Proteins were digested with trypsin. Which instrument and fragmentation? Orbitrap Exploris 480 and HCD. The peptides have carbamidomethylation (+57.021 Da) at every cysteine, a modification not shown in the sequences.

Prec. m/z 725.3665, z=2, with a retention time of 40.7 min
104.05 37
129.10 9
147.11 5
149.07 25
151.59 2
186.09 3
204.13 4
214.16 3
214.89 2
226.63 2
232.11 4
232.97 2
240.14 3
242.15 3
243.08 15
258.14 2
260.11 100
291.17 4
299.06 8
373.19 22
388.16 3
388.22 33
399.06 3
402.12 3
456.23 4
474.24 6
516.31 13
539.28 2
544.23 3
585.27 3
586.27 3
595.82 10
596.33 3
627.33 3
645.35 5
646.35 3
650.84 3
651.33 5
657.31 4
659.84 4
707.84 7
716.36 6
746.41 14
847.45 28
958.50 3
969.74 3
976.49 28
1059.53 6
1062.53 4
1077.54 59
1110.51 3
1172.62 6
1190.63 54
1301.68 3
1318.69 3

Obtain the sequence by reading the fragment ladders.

At charge 2+, a precursor m/z of 725.3665 gives a neutral mass of 1448.718 Da.

Beginning at water plus a proton (19.018), read the y ions from the C-terminus:
y1 147.11: +128.09 = K
y2 204.13: +57.02 = G
y3 291.17: +87.04 = S
y4 388.22: +97.05 = P
y5 516.31: +128.09 = K
y6 645.35: +129.04 = E
y7 746.41: +101.06 = T
y8 847.45: +101.04 = T
y9 976.49: +129.04 = E
y10 1077.54: +101.05 = T
y11 1190.63: +113.09 = L/I
y12 1318.69: +128.06 = Q
Final y -> MH+: 131.04 = M

b ions: N-terminus first, starting mass one proton (1.007):
b2 260.11: +259.10 = a gap that fits C(+57.02) + V, or M + Q (order open)
b3 373.19: +113.08 = L/I
b4 474.24: +101.05 = T
b 1062.53: +588.29 = a gap that this step does not resolve

Peptide: MQLTETTEKPSGK | calculated mass: 1448.718 Da. The steps do not tell L from I, so the letters chosen there are not shown by the ladders.

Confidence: 99%
Fragment annotation:
M immonium: 104.05
y1-H2O: 129.10
y1: 147.11
y2: 204.13
a2: 232.11
internal EK-H2O: 240.14
b2-NH3: 243.08
internal EK: 258.14
b2: 260.11
y3: 291.17
b3: 373.19
y4: 388.22
b4-H2O: 456.23
b4: 474.24
y5: 516.31
y10²⁺: 539.28
b5-H2O: 585.27
y11²⁺: 595.82
y6: 645.35
y12-H2O²⁺: 650.84
y12-NH3²⁺: 651.33
y12²⁺: 659.84
precursor-H2O²⁺: 716.36
y7: 746.41
y8: 847.45
y9-H2O: 958.50
y9: 976.49
y10-H2O: 1059.53
b9: 1062.53
y10: 1077.54
y11-H2O: 1172.62
y11: 1190.63
y12-NH3: 1301.68
y12: 1318.69